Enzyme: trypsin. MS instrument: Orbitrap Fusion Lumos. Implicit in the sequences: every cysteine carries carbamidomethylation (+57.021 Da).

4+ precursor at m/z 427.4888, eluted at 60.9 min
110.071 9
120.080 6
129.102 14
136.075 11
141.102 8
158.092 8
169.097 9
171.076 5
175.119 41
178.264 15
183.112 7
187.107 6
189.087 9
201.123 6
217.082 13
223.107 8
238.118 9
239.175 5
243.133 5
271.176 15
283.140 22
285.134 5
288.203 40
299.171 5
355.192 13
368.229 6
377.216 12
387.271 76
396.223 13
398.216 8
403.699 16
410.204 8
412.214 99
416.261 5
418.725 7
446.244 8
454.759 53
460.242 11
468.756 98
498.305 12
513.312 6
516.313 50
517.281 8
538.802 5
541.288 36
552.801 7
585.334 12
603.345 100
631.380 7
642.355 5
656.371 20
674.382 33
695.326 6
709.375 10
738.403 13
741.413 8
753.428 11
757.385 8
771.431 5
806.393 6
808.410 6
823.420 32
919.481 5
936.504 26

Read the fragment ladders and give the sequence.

For precursor m/z 427.4888 and charge 4+: neutral mass 1705.926 Da.

In the y series, reading runs from the C-terminus and begins at water plus a proton (19.018):
y1 175.119: +156.101 = R
y2 288.203: +113.084 = L/I
y3 387.271: +99.068 = V
y4 516.313: +129.042 = E
y5 603.345: +87.032 = S
y6 674.382: +71.037 = A
y7 771.431: +97.049 = P
Taking the last y ion from MH+ leaves 935.50 = a stretch that the mass alone does not identify

b ladder from the N-terminus, baseline proton = 1.007:
b? 541.288: +540.281 = a stretch that the mass alone does not identify
b? 709.375: +168.087 = tentatively A + P, order unknown
b? 823.420: +114.045 = N
b? 936.504: +113.084 = L/I

Reading, N- to C-terminus: (540.281 Da)(168.087 Da)NLPASEVLR (unresolved stretches are given as masses). Any L could be I.

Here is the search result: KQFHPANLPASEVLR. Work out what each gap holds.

540.281 = KQFH (calculated 540.281)
168.087 = PA (calculated 168.090)
The whole peptide comes to 1705.926 Da, against 1705.926 measured.

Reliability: near certain, 99%
Peak annotations:
H immonium	110.071
b2-H2O++	120.080
int PA-CO	141.102
y1-NH3	158.092
int PA	169.097
y1	175.119
int SE-CO	189.087
int SE	217.082
y2-NH3	271.176
int PAN	283.140
int FH	285.134
y2	288.203
int ANL	299.171
b6++	355.192
y7-H2O++	377.216
y3	387.271
int PANL	396.223
b7-NH3++	403.699
b7++	412.214
b8-NH3++	460.242
b8++	468.756
y4-H2O	498.305
y4	516.313
b9++	517.281
b4	541.288
b10++	552.801
y5-H2O	585.334
y5	603.345
y6-H2O	656.371
y6	674.382
b6	709.375
y7-H2O	753.428
y7	771.431
b7-NH3	806.393
b7	823.420
b8-NH3	919.481
b8	936.504